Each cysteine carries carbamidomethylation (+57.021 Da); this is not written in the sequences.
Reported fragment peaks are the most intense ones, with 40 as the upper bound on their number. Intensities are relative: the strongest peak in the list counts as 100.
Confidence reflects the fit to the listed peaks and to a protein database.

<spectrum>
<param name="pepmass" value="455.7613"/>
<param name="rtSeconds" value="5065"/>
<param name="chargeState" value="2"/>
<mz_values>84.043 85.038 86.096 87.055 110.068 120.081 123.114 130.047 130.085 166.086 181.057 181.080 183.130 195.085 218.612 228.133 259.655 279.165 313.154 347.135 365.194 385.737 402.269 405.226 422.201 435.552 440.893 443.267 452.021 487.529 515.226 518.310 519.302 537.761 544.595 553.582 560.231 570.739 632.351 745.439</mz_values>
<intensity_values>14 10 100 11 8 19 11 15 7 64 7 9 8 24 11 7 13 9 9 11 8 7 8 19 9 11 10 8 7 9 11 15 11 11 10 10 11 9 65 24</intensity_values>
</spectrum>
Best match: HGPLLNLF - 95%
Molecular formula: C44H67N11O10 | Precursor error: +0.9 ppm | Bonds covered: 5 of 7 | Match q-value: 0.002 | From protein: ABC transporter substrate-binding protein (HFX_1687, I3R583) | Protein positions: 347-354
Fragment ions:
imm L/I	86.096
imm N	87.055
imm H	110.068
imm F	120.081
y1	166.086
b2	195.085
internal LN	228.133
b5 2+	259.655
y2	279.165
b4	405.226
b5	518.310
b6	632.351
b7	745.439

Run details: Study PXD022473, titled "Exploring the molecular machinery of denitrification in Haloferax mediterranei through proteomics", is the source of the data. This sample is of Haloferax mediterranei ATCC 33500 origin. Proteolytic enzyme: trypsin. The experiment used CID for fragmentation.